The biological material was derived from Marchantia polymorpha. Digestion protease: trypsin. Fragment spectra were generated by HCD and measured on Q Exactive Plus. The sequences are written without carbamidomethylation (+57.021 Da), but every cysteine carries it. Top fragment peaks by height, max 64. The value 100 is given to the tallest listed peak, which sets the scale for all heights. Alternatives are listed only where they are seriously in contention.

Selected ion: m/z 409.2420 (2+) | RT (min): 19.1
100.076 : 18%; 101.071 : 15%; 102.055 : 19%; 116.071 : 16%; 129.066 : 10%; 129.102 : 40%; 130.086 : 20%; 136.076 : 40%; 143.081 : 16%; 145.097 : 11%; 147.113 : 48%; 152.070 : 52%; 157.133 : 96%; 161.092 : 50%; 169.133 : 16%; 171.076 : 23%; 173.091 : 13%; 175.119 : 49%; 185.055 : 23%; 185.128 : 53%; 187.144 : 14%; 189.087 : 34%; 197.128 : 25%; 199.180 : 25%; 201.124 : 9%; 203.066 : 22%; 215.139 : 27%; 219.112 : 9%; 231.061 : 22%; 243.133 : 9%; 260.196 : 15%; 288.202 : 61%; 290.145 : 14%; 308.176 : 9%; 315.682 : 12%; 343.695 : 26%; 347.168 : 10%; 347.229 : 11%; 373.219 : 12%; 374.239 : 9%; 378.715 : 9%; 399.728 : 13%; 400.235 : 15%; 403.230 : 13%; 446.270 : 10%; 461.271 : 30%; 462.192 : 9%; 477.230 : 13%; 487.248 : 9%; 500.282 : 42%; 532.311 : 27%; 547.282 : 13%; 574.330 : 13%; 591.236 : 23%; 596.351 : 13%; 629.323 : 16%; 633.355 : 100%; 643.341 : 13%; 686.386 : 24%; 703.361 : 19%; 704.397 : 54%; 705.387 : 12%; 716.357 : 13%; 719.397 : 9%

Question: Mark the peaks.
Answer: y1 +K 147.113, y2 +L 260.196, y3 +N 374.239, y4 +S 461.271, y5 +A 532.311, y6 +T 633.355, y7 +A 704.397, b2 +LA 185.128, y1-H2O 129.102, y1-NH3 130.086, y6-H2O^2 308.176, y7-H2O 686.386, y7-H2O^2 343.695, a2 157.133, prec-H2O^2 400.235

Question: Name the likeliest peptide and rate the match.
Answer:
#1 LATASNLK [confident]
Likely interfering peptide: TSEPDLR (2+, m/z 409.21): y1 175.119, b2 189.087, y2 288.202, y3 403.230, y4 500.282, y5 629.323, y6 716.357